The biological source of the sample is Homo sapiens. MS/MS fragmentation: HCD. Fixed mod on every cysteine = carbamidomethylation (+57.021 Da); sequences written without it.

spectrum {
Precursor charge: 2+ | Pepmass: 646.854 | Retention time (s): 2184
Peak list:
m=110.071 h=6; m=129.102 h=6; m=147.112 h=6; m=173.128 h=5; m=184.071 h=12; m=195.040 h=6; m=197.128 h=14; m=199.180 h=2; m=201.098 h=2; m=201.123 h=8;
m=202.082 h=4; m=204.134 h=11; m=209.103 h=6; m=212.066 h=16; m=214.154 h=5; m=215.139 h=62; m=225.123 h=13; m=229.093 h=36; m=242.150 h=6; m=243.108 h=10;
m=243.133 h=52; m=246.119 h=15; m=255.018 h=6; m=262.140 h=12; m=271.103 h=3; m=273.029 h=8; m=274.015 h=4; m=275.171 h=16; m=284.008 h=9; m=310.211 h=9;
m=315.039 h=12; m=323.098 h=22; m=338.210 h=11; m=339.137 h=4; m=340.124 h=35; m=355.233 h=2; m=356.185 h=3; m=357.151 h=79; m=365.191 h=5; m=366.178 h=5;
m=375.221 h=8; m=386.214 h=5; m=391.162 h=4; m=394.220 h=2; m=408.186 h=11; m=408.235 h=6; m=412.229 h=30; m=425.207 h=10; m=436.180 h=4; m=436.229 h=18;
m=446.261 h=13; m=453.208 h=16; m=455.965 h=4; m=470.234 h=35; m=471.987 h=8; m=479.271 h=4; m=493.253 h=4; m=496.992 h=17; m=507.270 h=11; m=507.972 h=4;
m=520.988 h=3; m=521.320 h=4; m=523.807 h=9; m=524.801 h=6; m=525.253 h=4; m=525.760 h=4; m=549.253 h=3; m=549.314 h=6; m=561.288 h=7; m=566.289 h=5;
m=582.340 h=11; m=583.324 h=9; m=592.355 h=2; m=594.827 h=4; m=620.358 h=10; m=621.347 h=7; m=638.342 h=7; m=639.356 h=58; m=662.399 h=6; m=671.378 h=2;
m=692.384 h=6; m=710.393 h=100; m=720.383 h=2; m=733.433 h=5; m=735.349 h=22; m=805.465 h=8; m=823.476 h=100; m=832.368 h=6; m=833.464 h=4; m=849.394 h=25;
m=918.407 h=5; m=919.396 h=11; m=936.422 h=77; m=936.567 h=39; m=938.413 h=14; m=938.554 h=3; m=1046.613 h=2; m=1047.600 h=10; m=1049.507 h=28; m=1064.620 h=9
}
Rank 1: NNQLLAGGLHAGK
Confidence: 0.99
Modified residues: none
Chemical formula: C55H93N19O17
Monoisotopic mass: 1291.6997 Da
Protein's organism: Homo sapiens
Fragment assignments: 110.07 (immonium H), 129.10 (y1-H2O), 147.11 (y1), 201.10 (a2), 204.13 (y2), 209.10 (internal HA), 212.07 (b2-NH3), 214.15 (internal QL-CO), 229.09 (b2), 242.15 (internal QL), 243.11 (internal NQ), 275.17 (y3), 339.14 (b3-H2O), 340.12 (b3-NH3), 355.23 (internal QLL), 357.15 (b3), 365.19 (internal GGLH), 394.22 (y4-H2O), 412.23 (y4), 453.21 (b4-NH3), 470.23 (b4), 566.29 (b5-NH3), 582.34 (y6), 583.32 (b5), 638.34 (prec-NH3++), 639.36 (y7), 710.39 (y8), 823.48 (y9), 936.57 (y10), 1047.60 (y11-NH3), 1064.62 (y11)